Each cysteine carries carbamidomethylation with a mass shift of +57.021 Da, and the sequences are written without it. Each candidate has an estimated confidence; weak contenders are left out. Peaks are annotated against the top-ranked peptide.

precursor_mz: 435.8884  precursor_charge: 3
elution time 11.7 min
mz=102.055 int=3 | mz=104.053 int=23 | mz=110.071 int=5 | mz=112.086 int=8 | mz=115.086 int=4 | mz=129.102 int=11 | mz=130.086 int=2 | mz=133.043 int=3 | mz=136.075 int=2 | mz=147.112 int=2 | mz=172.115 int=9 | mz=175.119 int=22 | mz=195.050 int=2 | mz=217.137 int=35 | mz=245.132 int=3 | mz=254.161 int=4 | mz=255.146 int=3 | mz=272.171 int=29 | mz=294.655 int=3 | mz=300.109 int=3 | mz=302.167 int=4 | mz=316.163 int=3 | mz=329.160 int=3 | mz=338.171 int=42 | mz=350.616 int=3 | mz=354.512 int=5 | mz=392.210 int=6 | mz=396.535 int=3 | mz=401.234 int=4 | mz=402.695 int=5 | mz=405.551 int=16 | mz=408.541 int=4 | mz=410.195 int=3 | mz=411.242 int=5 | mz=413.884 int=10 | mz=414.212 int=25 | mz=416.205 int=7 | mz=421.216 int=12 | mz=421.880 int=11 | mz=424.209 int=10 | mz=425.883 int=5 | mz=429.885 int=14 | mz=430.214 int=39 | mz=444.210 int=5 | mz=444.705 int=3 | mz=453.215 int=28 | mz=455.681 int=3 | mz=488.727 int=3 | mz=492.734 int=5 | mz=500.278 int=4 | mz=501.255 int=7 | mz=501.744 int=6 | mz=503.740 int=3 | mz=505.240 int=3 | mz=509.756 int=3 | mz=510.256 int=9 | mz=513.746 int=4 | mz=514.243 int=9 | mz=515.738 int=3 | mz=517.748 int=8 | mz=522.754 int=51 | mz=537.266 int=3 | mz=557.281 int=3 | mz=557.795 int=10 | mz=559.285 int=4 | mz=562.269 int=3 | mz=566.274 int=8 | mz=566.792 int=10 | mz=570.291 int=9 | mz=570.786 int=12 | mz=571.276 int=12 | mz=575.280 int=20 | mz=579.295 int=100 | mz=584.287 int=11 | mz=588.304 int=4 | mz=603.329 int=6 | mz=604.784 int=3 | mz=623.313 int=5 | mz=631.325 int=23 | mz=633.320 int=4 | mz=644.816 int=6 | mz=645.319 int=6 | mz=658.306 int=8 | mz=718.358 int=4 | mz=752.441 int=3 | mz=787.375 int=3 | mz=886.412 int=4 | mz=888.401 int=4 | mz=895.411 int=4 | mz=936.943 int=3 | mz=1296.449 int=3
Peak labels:
mz,ion
175.119,y1+
272.171,y2+
588.304,y4+
294.655,y4++
338.171,y5++
402.695,y6++
453.215,y7++
354.512,y8+++
392.210,y9+++
245.132,b2+
401.234,b3+
631.325,b5+
316.163,b5++
718.358,b6+
517.748,b8++
566.274,b9++
254.161,y2-H2O+
255.146,y2-NH3+
411.242,y3-NH3+
570.291,y4-H2O+
571.276,y4-NH3+
658.306,y5-NH3+
888.401,y7-NH3+
444.210,y7-H2O++
444.705,y7-NH3++
522.754,y8-NH3++
579.295,y9-NH3++
217.137,a2+
603.329,a5+
429.885,p-H2O+++
430.214,p-NH3+++
102.055,immonium E
104.053,immonium M
112.086,immonium R-NH3
133.043,immonium C(cam)
Candidate peptides:
1. MLRTESCRPR (99%)
Mods: only the fixed ones
Molecular formula: C51H92N20O16S2
Monoisotopic mass: 1304.6442 Da
Error: -0.6 ppm
Explained intensity: 61%
Backbone bonds with an ion: 8 of 9
Measured neutral mass: 1304.643 Da
Order not shown by the fragments: C7-R8

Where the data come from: Experimental condition: run type: standard. The peptide ions were fragmented by HCD. The peptides are synthetic standards.